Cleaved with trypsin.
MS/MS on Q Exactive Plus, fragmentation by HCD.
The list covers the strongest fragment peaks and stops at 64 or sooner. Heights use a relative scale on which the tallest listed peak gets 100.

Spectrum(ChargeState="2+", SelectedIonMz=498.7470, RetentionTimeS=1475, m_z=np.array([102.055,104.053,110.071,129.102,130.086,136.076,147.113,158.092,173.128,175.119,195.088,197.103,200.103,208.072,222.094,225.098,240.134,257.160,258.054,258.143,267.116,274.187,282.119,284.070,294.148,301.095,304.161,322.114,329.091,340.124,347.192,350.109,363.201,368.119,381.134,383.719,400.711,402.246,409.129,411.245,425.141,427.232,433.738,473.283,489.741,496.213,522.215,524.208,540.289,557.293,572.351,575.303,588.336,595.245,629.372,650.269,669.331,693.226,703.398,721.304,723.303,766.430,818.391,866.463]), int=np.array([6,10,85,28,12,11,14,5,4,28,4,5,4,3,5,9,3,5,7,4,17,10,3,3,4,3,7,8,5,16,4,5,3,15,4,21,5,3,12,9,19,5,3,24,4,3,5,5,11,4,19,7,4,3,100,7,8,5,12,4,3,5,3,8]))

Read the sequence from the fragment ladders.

Precursor neutral mass is 995.479 Da (m/z 498.7470, charge state 2+).

y series, C-terminal end first, starting from the mass of water plus a proton (19.018):
y1 175.119: +156.101 = R
y2 274.187: +99.068 = V
y3 402.246: +128.059 = Q
y4 473.283: +71.037 = A
y5 572.351: +99.068 = V
y6 629.372: +57.021 = G
y7 766.430: +137.058 = H
Interval from the last y ion to the full peptide (MH+): 230.06 = a mass that would fit D + D

The b series goes from the N-terminus, and its starting value is a proton (1.007):
b? 368.119: +367.112 = an unresolved gap
b? 425.141: +57.022 = G
b? 524.208: +99.067 = V
b? 595.245: +71.037 = A
b? 723.303: +128.058 = Q
From: last b ion; to: whole peptide (MH+ - H2O); difference: 255.17 = possibly R + V (order not shown)

Sequence with mass gaps: [gap 230.06]HGVAQVR.

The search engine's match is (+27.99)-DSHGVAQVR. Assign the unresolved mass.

(+27.99)-DS weighs 230.054, for the gap of 230.06.
The whole peptide comes to 995.478 Da, against 995.479 measured.

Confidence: good, 85%
Fragment ions: 175.119 is y1, 274.187 is y2, 402.246 is y3, 473.283 is y4, 572.351 is y5, 629.372 is y6, 766.430 is y7, 383.719 is y7 2+, 427.232 is y8 2+, 368.119 is b3, 425.141 is b4, 524.208 is b5, 595.245 is b6, 723.303 is b7, 158.092 is y1-NH3, 257.160 is y2-NH3, 350.109 is b3-H2O, 340.124 is a3, 496.213 is a5, 489.741 is prec-H2O 2+, 195.088 is int. HG, 197.103 is int. SH-CO, 200.103 is int. AQ, 225.098 is int. SH, 282.119 is int. SHG, 110.071 is immonium H